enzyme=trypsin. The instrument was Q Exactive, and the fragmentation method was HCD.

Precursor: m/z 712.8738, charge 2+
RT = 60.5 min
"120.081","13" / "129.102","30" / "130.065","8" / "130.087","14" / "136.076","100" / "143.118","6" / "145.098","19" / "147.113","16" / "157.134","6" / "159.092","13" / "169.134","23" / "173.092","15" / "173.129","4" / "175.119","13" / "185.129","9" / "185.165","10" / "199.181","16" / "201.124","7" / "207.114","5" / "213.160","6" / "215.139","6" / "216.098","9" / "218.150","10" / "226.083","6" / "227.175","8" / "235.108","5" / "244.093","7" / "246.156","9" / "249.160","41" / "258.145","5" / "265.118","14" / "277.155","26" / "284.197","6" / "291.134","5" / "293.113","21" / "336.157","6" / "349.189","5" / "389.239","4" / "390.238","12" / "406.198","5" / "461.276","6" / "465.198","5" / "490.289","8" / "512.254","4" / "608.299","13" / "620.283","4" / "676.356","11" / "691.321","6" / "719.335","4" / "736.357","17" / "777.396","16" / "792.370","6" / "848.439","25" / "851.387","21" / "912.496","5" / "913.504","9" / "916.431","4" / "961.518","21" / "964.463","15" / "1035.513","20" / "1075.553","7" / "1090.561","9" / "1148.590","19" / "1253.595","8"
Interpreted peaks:
y1: 175.119
y3: 349.189
y6: 608.299
y7: 736.357
y8: 851.387
y9: 964.463
y10: 1035.513
y11: 1148.590
b2: 277.155
b3: 390.238
b4: 461.276
y7-NH3: 719.335
a2: 249.160
immonium Y: 136.076
What it could be:
1. YILALDQGTTSSR (0.50)
2. YLLAIDQGTTSSR (0.50)
I/L variants: identical fragment masses.